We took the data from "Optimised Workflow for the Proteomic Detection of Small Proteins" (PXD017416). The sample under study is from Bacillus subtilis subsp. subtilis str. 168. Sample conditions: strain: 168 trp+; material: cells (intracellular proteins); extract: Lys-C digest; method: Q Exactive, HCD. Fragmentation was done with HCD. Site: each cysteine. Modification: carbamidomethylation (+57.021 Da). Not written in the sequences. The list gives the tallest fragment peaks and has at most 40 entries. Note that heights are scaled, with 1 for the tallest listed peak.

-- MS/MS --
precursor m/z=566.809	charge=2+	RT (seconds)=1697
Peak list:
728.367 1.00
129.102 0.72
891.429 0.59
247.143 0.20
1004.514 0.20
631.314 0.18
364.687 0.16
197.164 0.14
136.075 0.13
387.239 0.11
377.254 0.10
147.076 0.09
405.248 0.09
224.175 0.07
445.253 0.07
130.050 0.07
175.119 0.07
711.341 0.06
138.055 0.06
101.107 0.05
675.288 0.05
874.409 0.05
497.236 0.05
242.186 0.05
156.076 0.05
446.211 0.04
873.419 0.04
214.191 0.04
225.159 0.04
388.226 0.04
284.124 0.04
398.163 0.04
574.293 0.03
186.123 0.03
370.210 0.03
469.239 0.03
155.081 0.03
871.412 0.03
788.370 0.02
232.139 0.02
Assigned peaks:
- a1, 101.107
- imm(Y), 136.075
- int(PG), 155.081
- y1, 175.119
- a2, 214.191
- b2-H2O, 224.175
- b2-NH3, 225.159
- y2, 232.139
- b2, 242.186
- int(PGE), 284.124
- y7²⁺, 364.687
- a3, 377.254
- b3-H2O, 387.239
- b3-NH3, 388.226
- int(PGEN), 398.163
- b3, 405.248
- y4, 445.253
- int(PGENV), 497.236
- y5, 574.293
- y6, 631.314
- y7-NH3, 711.341
- y7, 728.367
- y8-H2O, 873.419
- y8-NH3, 874.409
- y8, 891.429
- y9, 1004.514
Best candidate: KIYPGENVGR
Match confidence: confident
Elemental formula: C50H81N15O15; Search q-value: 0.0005; Neutral mass: 1131.603 Da; Termini: one end was not made by the enzyme; Order taken from the database: N7-V8